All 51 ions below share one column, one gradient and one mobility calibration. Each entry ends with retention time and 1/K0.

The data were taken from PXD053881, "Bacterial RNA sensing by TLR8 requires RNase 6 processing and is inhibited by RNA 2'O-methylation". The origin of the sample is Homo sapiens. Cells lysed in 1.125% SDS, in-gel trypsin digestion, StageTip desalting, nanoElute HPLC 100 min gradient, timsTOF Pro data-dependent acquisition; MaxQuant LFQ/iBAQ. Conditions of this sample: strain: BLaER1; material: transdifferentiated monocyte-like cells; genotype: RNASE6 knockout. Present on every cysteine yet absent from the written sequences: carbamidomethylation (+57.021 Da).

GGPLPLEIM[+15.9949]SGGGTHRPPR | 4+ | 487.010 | 34.8 min | 0.783
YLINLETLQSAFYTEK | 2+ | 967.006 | 88.7 min | 1.147
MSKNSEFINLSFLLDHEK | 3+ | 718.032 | 72.1 min | 0.888
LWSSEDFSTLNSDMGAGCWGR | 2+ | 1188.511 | 82.2 min | 1.244
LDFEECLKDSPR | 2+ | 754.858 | 49.0 min | 1.068
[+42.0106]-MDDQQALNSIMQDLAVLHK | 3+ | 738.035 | 93.8 min | 0.964
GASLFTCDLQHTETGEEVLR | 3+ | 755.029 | 65.1 min | 0.995
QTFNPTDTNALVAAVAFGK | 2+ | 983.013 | 84.9 min | 1.182
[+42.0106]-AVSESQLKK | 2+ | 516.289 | 14.6 min | 0.870
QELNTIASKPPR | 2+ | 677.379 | 16.6 min | 0.986
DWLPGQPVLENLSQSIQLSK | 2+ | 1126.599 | 90.4 min | 1.259
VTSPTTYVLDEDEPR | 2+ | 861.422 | 53.4 min | 1.078
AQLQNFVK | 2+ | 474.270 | 29.6 min | 0.830
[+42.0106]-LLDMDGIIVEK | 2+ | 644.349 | 85.7 min | 0.976
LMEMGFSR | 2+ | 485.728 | 43.3 min | 0.825
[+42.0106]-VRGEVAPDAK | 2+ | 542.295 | 10.4 min | 0.893
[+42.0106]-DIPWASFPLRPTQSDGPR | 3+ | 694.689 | 55.9 min | 0.900
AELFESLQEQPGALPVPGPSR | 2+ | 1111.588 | 78.9 min | 1.189
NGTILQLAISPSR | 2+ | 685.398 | 68.8 min | 0.974
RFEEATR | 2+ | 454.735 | 2.7 min | 0.796
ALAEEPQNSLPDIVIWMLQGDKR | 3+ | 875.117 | 92.7 min | 1.080
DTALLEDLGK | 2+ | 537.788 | 60.8 min | 0.851
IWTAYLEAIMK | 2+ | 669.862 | 86.8 min | 0.959
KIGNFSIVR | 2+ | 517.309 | 41.5 min | 0.869
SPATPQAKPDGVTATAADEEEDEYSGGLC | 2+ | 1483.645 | 53.1 min | 1.377
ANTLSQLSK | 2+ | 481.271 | 16.5 min | 0.809
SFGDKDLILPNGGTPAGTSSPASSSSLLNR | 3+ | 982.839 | 69.4 min | 1.025
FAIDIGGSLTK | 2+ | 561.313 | 67.2 min | 0.898
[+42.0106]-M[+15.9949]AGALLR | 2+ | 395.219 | 17.6 min | 0.779
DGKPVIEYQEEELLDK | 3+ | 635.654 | 59.5 min | 0.823
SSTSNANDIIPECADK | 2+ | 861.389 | 33.2 min | 1.053
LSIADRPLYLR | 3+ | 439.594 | 53.2 min | 0.796
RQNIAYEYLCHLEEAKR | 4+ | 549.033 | 56.9 min | 0.790
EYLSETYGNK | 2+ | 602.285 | 23.2 min | 0.906
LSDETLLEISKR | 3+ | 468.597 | 50.5 min | 0.743
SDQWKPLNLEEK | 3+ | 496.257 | 42.7 min | 0.806
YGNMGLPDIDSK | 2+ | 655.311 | 53.3 min | 0.946
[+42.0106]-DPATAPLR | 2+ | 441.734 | 19.1 min | 0.797
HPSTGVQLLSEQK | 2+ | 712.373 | 24.4 min | 0.992
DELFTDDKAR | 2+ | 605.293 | 20.5 min | 0.930
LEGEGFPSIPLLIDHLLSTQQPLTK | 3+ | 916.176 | 95.1 min | 1.017
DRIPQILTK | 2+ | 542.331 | 34.8 min | 0.885
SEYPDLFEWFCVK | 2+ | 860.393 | 91.5 min | 1.068
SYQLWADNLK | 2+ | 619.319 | 58.9 min | 0.925
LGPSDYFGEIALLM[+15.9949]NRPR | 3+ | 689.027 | 83.0 min | 0.961
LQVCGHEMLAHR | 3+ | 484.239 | 22.6 min | 0.752
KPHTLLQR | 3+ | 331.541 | 5.8 min | 0.668
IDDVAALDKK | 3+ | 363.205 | 17.9 min | 0.690
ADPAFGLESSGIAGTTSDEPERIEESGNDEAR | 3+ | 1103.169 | 65.8 min | 1.064
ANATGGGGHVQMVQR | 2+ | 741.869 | 8.5 min | 0.995
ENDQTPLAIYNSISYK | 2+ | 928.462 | 73.5 min | 1.112